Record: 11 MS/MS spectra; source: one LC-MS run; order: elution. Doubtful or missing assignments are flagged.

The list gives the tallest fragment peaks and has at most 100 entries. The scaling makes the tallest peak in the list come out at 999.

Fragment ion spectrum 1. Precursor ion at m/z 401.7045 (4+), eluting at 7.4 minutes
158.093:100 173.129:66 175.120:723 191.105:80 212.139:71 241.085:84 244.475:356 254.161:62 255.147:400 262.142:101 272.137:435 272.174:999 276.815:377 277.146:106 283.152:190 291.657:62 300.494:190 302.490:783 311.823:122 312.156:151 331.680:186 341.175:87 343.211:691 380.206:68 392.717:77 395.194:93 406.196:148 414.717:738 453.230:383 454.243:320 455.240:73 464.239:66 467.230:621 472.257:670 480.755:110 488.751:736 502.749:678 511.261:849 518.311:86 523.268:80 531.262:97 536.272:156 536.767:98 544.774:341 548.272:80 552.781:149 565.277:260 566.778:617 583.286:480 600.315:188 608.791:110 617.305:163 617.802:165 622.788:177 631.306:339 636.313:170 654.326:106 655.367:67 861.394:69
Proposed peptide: RDHRPPC[Propionamide]AQEAPR [90%]
Assigned peaks: 158.093 [y1-NH3], 175.120 [y1], 254.161 [y2-H2O], 255.147 [y2-NH3], 272.137 [b2], 272.174 [y2], 283.152 [b4++], 291.657 [y5-H2O++], 311.823 [b7+++], 331.680 [b5++], 343.211 [y3], 380.206 [b6++], 454.243 [y4-H2O], 467.230 [b7++], 472.257 [y4], 502.749 [b8++], 548.272 [b4-NH3], 566.778 [b9++], 583.286 [y5-NH3], 600.315 [y5], 622.788 [b10-NH3++], 631.306 [b10++], 654.326 [y6-NH3]

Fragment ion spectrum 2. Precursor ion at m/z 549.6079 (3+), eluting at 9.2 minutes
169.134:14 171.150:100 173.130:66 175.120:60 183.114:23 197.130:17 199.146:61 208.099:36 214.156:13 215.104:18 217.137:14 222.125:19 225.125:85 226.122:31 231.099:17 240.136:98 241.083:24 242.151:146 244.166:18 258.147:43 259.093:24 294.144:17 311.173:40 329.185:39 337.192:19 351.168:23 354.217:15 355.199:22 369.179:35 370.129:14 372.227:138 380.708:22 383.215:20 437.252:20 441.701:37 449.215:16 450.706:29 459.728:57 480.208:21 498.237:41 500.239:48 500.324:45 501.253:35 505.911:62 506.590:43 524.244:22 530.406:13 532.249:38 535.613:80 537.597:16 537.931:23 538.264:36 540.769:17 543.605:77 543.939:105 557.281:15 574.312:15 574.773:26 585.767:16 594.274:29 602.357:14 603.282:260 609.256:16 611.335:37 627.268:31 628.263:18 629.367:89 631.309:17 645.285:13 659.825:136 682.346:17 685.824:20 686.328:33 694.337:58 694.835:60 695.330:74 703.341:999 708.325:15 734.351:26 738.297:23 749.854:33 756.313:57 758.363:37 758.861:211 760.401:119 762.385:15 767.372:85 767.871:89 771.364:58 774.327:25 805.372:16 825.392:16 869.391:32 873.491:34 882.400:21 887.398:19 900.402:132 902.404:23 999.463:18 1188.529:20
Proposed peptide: EKEEEELMEKPQK [90%]
Assigned peaks: 240.136 [b2-H2O], 242.151 [y4-NH3++], 258.147 [b2], 354.217 [y3-H2O], 355.199 [y3-NH3], 369.179 [b3-H2O], 372.227 [y3], 380.708 [y6++], 437.252 [y7++], 500.324 [y4], 506.590 [y12+++], 543.605 [prec-H2O+++], 543.939 [prec-NH3+++], 557.281 [y9-H2O++], 627.268 [b5-H2O], 628.263 [b5-NH3], 629.367 [y5], 645.285 [b5], 686.328 [y11-H2O++], 695.330 [y11++], 756.313 [b6-H2O], 760.401 [y6], 774.327 [b6], 869.391 [b7-H2O], 873.491 [y7], 887.398 [b7]

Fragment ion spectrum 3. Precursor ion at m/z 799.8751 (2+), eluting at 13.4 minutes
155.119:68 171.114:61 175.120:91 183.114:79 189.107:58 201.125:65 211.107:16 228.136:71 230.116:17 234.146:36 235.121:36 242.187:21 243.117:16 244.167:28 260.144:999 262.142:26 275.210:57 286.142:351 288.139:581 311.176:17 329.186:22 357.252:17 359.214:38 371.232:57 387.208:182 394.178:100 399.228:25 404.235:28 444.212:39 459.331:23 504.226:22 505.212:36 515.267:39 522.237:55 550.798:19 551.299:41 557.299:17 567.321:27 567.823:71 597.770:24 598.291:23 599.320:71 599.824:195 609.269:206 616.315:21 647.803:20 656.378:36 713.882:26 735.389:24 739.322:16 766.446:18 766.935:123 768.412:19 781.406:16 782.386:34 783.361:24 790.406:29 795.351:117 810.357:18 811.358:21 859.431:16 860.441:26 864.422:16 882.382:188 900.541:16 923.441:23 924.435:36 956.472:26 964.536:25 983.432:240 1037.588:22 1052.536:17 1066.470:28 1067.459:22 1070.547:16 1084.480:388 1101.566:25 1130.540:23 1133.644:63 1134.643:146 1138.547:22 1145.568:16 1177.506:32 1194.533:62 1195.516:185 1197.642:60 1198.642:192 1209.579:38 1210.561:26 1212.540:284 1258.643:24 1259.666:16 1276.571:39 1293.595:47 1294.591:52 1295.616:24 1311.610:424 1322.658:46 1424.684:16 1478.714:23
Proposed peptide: C[Propionamide]IVQTTSWSQC[Carbamidomethyl]SK [90%]
Assigned peaks: 228.136 [internal VQ], 230.116 [internal QT], 234.146 [y2], 260.144 [a2], 288.139 [b2], 311.176 [internal VQT-H2O], 329.186 [internal VQT], 359.214 [a3], 387.208 [b3], 394.178 [y3], 504.226 [y4-H2O], 505.212 [y4-NH3], 515.267 [b4], 522.237 [y4], 597.770 [y10-H2O++], 609.269 [y5], 616.315 [b5], 795.351 [y6], 882.382 [y7], 983.432 [y8], 1066.470 [y9-H2O], 1067.459 [y9-NH3], 1084.480 [y9], 1194.533 [y10-H2O], 1195.516 [y10-NH3], 1212.540 [y10], 1293.595 [y11-H2O], 1294.591 [y11-NH3], 1311.610 [y11], 1424.684 [y12]

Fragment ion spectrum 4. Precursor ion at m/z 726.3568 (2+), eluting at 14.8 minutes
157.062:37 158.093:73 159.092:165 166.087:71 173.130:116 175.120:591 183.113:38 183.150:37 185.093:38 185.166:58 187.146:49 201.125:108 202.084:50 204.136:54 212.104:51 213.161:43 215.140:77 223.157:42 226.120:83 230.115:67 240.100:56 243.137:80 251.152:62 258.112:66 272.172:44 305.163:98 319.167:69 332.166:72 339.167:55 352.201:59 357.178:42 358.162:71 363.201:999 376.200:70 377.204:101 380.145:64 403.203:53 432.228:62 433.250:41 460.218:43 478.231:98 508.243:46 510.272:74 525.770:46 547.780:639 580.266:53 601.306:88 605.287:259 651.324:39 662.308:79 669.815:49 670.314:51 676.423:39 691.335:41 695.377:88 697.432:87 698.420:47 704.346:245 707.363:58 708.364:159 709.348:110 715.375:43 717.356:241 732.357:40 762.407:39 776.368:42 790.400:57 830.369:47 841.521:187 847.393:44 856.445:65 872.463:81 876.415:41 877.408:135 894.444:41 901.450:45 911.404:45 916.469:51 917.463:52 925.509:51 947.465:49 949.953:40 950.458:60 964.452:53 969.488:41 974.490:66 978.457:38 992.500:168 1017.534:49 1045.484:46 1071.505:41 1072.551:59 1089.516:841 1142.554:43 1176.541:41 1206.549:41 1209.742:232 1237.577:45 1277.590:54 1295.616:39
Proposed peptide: IEDVTPIPSDSTR with a sodium ion in place of a proton (+21.982 Da); the site is not settled [90%]
Assigned peaks: 158.093 [y1-NH3], 173.130 [internal VT-CO], 175.120 [y1], 183.113 [internal VT-H2O], 185.093 [internal PS], 201.125 [internal VT], 215.140 [a2], 243.137 [b2], 363.201 [y3], 380.145 [b3], 460.218 [y4-H2O], 478.231 [y4], 580.266 [b5], 605.287 [y11++], 662.308 [y6], 669.815 [y12++], 670.314 [y12++ iso1], 717.356 [prec-H2O++], 762.407 [a7], 790.400 [b7], 872.463 [y8], 974.490 [b9], 1071.505 [b10-H2O], 1072.551 [y10], 1089.516 [b10], 1176.541 [b11], 1277.590 [b12]

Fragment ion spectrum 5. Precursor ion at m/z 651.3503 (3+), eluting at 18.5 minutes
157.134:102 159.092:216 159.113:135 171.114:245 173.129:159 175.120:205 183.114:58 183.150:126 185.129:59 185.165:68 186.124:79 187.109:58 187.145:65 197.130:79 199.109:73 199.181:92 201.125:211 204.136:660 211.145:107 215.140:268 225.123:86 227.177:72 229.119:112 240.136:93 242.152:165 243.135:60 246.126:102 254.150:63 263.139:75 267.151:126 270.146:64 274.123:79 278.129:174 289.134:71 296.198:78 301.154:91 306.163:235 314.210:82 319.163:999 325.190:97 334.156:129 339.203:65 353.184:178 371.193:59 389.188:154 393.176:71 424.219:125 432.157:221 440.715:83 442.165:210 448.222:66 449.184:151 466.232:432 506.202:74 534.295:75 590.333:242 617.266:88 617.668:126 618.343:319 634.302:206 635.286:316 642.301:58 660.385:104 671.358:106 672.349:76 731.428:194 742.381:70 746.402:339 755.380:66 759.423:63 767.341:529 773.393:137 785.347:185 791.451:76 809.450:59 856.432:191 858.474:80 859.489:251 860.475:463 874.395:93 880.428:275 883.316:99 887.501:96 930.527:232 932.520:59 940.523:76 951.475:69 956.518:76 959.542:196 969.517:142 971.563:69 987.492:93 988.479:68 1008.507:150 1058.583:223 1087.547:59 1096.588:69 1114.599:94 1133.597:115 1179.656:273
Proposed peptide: TPC[Propionamide]SSLLPLLNAHAATSGK [35%]
Assigned peaks: 171.114 [a2], 186.124 [y2-H2O], 187.109 [y2-NH3], 199.109 [b2], 204.136 [y2], 534.295 [y6], 590.333 [y12++], 617.668 [y18+++], 642.301 [b6-H2O], 671.358 [y7], 742.381 [y8], 755.380 [b7-H2O], 773.393 [b7], 856.432 [y9], 969.517 [y10], 1179.656 [y12]

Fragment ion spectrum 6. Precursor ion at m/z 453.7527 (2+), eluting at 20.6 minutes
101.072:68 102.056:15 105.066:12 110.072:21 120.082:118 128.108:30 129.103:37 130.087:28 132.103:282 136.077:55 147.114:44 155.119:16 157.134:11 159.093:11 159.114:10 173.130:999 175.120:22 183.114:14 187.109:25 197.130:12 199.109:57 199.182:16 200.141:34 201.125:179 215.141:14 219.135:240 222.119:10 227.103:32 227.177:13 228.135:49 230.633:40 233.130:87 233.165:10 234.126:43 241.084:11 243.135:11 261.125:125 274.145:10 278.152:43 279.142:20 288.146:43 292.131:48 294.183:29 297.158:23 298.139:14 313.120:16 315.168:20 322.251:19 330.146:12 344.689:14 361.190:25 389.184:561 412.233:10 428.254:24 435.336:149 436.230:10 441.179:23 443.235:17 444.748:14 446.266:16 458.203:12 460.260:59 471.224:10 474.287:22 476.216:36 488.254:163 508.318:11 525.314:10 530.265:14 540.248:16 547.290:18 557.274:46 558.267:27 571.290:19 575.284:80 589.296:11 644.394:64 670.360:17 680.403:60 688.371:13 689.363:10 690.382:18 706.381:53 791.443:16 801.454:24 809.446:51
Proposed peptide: PESSLVFK [55%]; alternatively PETATLFK [5%]
The fragments do not clearly separate these candidates.
Assigned peaks, taking the likeliest candidate: 102.056 [imm. E], 120.082 [imm. F], 129.103 [y1-H2O], 130.087 [y1-NH3], 147.114 [y1], 199.109 [a2], 227.103 [b2], 294.183 [y2], 444.748 [prec-H2O++], 680.403 [y6], 809.446 [y7]

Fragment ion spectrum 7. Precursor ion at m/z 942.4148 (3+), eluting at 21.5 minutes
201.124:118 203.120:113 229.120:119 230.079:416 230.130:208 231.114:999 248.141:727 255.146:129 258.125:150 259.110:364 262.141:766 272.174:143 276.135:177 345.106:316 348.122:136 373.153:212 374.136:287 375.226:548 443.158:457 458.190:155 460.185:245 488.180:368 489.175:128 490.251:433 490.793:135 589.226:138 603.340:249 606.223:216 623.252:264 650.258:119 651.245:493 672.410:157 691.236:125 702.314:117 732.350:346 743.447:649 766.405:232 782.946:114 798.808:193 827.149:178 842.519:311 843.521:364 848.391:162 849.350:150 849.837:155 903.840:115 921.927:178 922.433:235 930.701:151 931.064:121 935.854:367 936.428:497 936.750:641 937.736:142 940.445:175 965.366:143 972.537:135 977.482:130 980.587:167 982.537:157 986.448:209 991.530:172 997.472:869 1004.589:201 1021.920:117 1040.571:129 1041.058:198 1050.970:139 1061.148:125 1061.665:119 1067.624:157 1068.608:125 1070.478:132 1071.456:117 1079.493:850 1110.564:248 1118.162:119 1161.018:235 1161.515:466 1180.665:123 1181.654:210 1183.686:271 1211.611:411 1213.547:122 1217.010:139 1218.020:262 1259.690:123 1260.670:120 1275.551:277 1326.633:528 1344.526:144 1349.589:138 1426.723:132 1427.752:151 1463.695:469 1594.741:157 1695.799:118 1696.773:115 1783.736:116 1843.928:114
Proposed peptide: QFDNYGEEFTMHDTIGC[Propionamide]YLDIDK [90%]
Assigned peaks: 201.124 [internal LD-CO], 229.120 [internal LD], 230.079 [internal DN], 248.141 [a2], 258.125 [b2-H2O], 259.110 [b2-NH3], 262.141 [y2], 276.135 [b2], 373.153 [b3-H2O], 374.136 [b3-NH3], 375.226 [y3], 488.180 [b4-NH3], 490.251 [y4], 603.340 [y5], 650.258 [b5-H2O], 651.245 [b5-NH3], 732.350 [y12++], 766.405 [y6], 798.808 [b13-H2O++], 848.391 [y14++], 849.350 [b14-H2O++], 849.837 [b14-NH3++], 921.927 [y15++], 922.433 [y7-H2O], 936.750 [prec-NH3+++], 940.445 [y7], 965.366 [b8-H2O], 986.448 [y16++], 997.472 [y8], 1021.920 [b17-NH3++], 1050.970 [y17++], 1070.478 [y18-H2O++], 1079.493 [y18++], 1110.564 [y9], 1161.018 [y19++], 1161.515 [y19++ iso1], 1211.611 [y10], 1217.010 [b20-H2O++], 1218.020 [y20++], 1275.551 [y21++], 1326.633 [y11], 1344.526 [b11-H2O], 1463.695 [y12], 1594.741 [y13], 1695.799 [y14]

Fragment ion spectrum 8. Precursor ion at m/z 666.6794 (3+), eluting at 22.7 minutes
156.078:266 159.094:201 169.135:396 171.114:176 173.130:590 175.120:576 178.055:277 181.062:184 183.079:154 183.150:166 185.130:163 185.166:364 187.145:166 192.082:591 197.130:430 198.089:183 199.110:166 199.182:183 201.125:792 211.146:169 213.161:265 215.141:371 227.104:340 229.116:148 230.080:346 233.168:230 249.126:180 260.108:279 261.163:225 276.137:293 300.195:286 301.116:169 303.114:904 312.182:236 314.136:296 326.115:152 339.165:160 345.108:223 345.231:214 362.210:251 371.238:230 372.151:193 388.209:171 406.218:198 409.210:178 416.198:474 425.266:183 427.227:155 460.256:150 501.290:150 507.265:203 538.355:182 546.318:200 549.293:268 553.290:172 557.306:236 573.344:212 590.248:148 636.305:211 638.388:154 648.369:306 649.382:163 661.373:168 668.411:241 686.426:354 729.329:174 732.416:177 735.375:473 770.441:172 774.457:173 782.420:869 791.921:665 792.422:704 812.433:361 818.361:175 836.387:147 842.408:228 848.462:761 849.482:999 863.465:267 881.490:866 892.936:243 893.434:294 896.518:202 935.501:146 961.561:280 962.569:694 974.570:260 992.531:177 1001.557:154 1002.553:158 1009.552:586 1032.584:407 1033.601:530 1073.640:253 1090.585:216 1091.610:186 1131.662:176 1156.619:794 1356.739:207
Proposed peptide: C[Propionamide]QLPESIFQVDELLHR [75%]
Assigned peaks: 175.120 [y1], 261.163 [y4-NH3++], 303.114 [b2], 312.182 [y2], 314.136 [internal PES], 416.198 [b3], 425.266 [y3], 538.355 [y4], 649.382 [y5-H2O], 729.329 [b6], 782.420 [y6], 791.921 [y13++], 792.422 [y13++ iso1], 842.408 [b7], 848.462 [y14++], 881.490 [y7], 992.531 [y8-NH3], 1009.552 [y8], 1156.619 [y9], 1356.739 [y11]

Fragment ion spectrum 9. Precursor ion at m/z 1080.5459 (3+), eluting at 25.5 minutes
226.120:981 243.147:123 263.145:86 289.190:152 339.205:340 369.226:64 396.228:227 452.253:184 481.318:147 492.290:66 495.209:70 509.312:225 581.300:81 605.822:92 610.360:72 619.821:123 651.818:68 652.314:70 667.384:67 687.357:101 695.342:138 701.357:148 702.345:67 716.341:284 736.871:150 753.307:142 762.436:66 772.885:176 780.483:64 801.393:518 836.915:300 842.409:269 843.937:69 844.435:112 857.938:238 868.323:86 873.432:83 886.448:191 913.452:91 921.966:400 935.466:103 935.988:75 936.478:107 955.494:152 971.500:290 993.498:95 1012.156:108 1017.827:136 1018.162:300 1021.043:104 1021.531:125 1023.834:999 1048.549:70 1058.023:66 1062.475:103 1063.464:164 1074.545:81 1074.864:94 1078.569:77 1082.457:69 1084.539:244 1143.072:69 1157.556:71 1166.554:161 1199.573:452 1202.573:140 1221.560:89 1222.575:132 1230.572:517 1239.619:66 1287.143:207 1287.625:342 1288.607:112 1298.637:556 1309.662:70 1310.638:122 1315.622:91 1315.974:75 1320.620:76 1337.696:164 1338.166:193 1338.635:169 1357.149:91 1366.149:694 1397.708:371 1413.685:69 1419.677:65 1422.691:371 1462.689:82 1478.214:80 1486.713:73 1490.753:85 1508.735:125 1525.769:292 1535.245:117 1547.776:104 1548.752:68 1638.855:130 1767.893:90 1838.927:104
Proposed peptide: unassigned

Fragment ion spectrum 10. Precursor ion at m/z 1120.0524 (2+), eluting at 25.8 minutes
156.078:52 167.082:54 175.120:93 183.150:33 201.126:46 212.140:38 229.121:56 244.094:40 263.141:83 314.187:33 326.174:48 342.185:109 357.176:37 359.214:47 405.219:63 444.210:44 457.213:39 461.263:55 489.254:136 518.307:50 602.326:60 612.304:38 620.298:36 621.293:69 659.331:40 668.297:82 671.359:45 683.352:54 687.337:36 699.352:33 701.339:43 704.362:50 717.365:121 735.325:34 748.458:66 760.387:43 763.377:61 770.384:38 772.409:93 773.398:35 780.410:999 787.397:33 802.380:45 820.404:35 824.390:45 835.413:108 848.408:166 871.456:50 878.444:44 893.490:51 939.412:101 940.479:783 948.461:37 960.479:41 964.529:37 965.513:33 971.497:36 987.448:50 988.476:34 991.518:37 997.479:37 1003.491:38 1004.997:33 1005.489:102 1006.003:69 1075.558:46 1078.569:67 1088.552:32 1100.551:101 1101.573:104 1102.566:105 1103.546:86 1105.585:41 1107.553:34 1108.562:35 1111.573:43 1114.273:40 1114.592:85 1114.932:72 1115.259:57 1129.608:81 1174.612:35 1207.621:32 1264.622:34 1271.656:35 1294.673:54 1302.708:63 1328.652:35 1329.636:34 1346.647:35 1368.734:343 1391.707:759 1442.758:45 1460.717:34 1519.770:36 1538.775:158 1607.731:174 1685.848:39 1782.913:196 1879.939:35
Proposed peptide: IDMPPFFPSENAIPPTFYR [99%]
Assigned peaks: 175.120 [y1], 201.126 [a2], 229.121 [b2], 244.094 [internal EN], 342.185 [internal PPF], 457.213 [b4], 489.254 [internal PPFF], 612.304 [internal PSENAI], 683.352 [y5], 701.339 [b6], 763.377 [y6-NH3], 780.410 [y6], 848.408 [b7], 893.490 [y7], 940.479 [y16++], 964.529 [y8], 997.479 [y17-NH3++], 1006.003 [y17++], 1078.569 [y9], 1207.621 [y10], 1391.707 [y12], 1538.775 [y13], 1685.848 [y14], 1782.913 [y15], 1879.939 [y16]

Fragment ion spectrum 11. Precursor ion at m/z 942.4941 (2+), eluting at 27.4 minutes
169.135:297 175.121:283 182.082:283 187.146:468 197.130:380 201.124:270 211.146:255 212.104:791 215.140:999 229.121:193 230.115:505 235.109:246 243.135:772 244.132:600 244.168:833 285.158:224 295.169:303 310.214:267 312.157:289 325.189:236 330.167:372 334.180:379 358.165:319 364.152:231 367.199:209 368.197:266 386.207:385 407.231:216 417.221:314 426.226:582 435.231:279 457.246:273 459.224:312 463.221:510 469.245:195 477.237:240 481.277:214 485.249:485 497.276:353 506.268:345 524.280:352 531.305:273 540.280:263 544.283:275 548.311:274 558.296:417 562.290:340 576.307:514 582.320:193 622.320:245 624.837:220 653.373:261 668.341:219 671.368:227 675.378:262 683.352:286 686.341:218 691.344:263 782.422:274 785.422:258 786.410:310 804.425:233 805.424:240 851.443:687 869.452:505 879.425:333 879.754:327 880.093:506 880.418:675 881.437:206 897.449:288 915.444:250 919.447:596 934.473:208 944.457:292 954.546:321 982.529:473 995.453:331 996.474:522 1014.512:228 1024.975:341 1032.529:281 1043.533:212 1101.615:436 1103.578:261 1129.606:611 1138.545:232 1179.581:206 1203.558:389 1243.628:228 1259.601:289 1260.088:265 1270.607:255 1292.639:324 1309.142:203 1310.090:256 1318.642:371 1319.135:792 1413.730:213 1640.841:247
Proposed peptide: IESFVVEDIATGVQTLY [99%]
Assigned peaks: 182.082 [y1], 212.104 [internal ATG-H2O], 215.140 [a2], 230.115 [internal ATG], 243.135 [b2], 285.158 [internal GVQ], 295.169 [y2], 312.157 [b3-H2O], 330.167 [b3], 334.180 [internal SFV], 358.165 [internal EDI], 364.152 [internal ESF], 386.207 [internal TGVQ], 459.224 [b4-H2O], 463.221 [internal ESFV], 477.237 [b4], 506.268 [y4-H2O], 524.280 [y4], 548.311 [a5], 558.296 [b5-H2O], 576.307 [b5], 675.378 [b6], 786.410 [b7-H2O], 804.425 [b7], 805.424 [b7 iso1], 919.447 [b8], 1014.512 [b9-H2O], 1032.529 [b9], 1103.578 [b10], 1243.628 [b12-H2O]

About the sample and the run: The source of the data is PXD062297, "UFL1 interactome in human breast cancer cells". The sample originates from Homo sapiens. Sample conditions: strain: MDA-MB-231; material: cells; genotype: stable expression of Flag-UFL1; treatment: MG132; anti-Flag pull-down of Flag-UFL1; time: 6 h MG132; extract: anti-Flag immunoprecipitate, in-gel tryptic digest. Proteins were subjected to digestion with trypsin. Instrument = Q Exactive; fragmentation = HCD.